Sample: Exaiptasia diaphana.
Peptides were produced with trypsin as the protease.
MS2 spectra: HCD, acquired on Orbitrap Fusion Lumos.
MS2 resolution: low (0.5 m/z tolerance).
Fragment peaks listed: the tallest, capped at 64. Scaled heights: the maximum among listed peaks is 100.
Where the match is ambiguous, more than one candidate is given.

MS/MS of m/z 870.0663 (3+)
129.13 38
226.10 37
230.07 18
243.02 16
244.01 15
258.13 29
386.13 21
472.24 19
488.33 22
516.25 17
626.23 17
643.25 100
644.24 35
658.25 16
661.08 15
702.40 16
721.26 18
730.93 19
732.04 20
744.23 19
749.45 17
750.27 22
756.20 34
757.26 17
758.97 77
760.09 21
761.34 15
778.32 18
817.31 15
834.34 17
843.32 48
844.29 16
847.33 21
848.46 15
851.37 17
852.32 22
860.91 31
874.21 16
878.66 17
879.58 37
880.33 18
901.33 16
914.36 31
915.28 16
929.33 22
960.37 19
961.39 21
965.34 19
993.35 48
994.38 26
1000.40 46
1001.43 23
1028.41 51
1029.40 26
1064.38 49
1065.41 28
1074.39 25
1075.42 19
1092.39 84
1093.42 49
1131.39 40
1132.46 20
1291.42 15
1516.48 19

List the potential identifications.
{"VRM[Oxidation]NFGGSQVPQC[Carbamidomethyl]GC[Carbamidomethyl]ASLPENQR": "99%"}

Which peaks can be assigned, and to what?
y5 = 643.25 | y6 = 756.20 | y7 = 843.32 | y8 = 914.36 | y9 = 1074.39 | y10 = 1131.39 | y11 = 1291.42 | y13 = 1516.48 | y13²⁺ = 758.97 | b6 = 721.26 | b7 = 778.32 | b9 = 993.35 | b10 = 1092.39 | y5-NH3 = 626.23 | b3-NH3 = 386.13 | b8-H2O = 847.33 | a9 = 965.34 | a10 = 1064.38 | y5 iso1 = 644.24 | y6 iso1 = 757.26 | y7 iso1 = 844.29 | b8-H2O iso1 = 848.46 | y8 iso1 = 915.28 | b9 iso1 = 994.38 | b10 iso1 = 1093.42 | y10 iso1 = 1132.46

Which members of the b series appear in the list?
b6, b7, b9 and b10.